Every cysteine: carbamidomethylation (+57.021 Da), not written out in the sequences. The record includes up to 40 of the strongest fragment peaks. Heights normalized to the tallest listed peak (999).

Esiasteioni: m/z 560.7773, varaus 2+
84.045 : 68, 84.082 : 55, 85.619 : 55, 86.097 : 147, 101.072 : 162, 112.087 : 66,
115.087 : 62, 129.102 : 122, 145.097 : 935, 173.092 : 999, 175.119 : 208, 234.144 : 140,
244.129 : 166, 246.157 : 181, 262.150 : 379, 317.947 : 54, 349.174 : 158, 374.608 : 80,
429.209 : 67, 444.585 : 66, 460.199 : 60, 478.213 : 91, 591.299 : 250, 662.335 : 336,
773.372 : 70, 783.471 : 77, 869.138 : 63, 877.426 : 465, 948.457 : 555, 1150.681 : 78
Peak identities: 234.14 (y2 +SK), 349.17 (y3 +D), 478.21 (y4 +E), 591.30 (y5 +L), 662.34 (y6 +A), 877.43 (y8 +SQ), 948.46 (y9 +A), 173.09 (b2 +TA), 244.13 (b3 +A), 129.10 (y1-H2O), 460.20 (y4-H2O), 773.37 (y7-NH3), 145.10 (a2), 84.05 (imm E-H2O), 84.08 (imm K-NH3), 86.10 (imm L/I), 101.07 (imm Q)
Proposed peptide: TAASQALEDSK, high, 99%
PTMs: none; Error: -0.7 ppm; Explained intensity: 77%; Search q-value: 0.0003; Order not fixed by the main ion series: T1-A2, S4-Q5, S10-K11

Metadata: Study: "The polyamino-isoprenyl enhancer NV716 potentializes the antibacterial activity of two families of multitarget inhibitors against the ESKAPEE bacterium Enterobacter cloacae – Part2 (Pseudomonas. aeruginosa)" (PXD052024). Sample from Pseudomonas aeruginosa BWHPSA046. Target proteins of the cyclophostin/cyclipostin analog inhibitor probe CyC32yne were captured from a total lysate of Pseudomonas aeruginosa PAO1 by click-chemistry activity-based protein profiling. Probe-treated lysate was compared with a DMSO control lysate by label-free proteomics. Sample details: strain: PAO1; material: total cell lysate; extract: streptavidin enrichment of desthiobiotin-clicked proteins. The digestion used trypsin. Spectrometer: Q Exactive Plus. These are deconvoluted peaks, so an ion of higher charge, the precursor included, can appear at its 1+ m/z.